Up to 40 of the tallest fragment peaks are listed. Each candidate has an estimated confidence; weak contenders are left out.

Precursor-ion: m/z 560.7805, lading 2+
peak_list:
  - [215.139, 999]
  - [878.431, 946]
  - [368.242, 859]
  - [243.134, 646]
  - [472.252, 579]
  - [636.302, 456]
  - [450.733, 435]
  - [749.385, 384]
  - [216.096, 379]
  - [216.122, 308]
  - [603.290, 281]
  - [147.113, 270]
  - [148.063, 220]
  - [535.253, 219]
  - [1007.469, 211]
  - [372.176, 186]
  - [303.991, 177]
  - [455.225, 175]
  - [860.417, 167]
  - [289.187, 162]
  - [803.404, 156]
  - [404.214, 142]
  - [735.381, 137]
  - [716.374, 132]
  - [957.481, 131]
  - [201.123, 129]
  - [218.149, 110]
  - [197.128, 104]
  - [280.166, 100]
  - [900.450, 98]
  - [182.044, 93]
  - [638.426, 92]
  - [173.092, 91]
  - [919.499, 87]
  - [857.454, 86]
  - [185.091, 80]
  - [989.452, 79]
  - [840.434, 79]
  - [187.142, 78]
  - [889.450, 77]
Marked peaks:
147.113 → y1
201.123 → y2-NH3
215.139 → a2
218.149 → y2
243.134 → b2
289.187 → y3
372.176 → b3
404.214 → y4
535.253 → y5
636.302 → y6
749.385 → y7
860.417 → y8-H2O
878.431 → y8
989.452 → y9-H2O
1007.469 → y9
Putative peptide: LEELTMDAAK
Confidence: 99%
Modified residues: none; Mass error: -1.5 ppm; Matched intensity: 50%; Bonds covered: 9 of 9; Residues the ladder does not order: none
Likely also present: YGPSLMPGGNK [z=2] - y5 472.252, y6 603.290, y7 716.374, y8 803.404, y10 957.481

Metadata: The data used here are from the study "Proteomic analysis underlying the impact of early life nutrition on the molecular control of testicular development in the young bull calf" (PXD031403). Origin (species): Bos taurus. Sample details: material: testes parenchyma. Digestion of the proteins employed trypsin. MS/MS on Q Exactive, fragmentation by HCD.